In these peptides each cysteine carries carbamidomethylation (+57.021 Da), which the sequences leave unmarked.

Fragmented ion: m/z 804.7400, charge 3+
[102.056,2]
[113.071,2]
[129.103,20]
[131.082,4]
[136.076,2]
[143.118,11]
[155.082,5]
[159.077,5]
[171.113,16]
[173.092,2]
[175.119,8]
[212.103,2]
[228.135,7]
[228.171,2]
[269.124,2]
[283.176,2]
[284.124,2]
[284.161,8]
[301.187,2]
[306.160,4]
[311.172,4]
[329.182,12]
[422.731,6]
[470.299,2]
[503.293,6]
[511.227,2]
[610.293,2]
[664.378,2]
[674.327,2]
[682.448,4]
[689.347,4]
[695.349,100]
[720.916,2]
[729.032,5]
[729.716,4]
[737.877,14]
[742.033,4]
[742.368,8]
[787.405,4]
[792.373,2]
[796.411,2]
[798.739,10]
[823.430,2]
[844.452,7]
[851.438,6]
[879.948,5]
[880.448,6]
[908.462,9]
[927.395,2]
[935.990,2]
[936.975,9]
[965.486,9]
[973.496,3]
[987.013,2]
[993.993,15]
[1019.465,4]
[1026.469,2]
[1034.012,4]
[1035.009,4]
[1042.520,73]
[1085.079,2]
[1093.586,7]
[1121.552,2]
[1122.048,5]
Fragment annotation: 175.119 -> y1, 503.293 -> y4, 689.347 -> y13^2, 737.877 -> y14^2, 787.405 -> y15^2, 851.438 -> y17^2, 879.948 -> y18^2, 908.462 -> y19^2, 936.975 -> y20^2, 965.486 -> y21^2, 993.993 -> y22^2, 1042.520 -> y23^2, 729.032 -> y24^3, 1121.552 -> y25^2, 171.113 -> b2, 228.135 -> b3, 329.182 -> b4, 1034.012 -> y23-NH3^2, 311.172 -> b4-H2O, 143.118 -> a2, 301.187 -> a4, 798.739 -> p-H2O^3, 131.082 -> internal-GT-CO, 155.082 -> internal-PG, 159.077 -> internal-GT, 212.103 -> internal-PGG, 269.124 -> internal-PGGG, 880.448 -> y18^2 M+1, 1122.048 -> y25^2 M+1
Suggested sequence: AVGTPGGGGGGAVPGISAMSRGDLSQR
Confidence: secure
Alternative assignments: nothing close
Mods: none
Calculated mass: 2411.1976 Da
Error: +0.3 ppm
Intensity explained: 54%
Protein: Protein PRRC2A (PRRC2A, P48634)
Location: 1350-1376
Order not fixed by the main ion series: A1-V2, G11-A12, G15-D23, L24-Q26

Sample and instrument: The sample material stems from Homo sapiens. Sample conditions: strain: K562; material: cytoplasmic fraction; extract: total protein; method: nanoLC-MS/MS Q Exactive Plus, data-dependent. Digest: trypsin. Fragmented using HCD.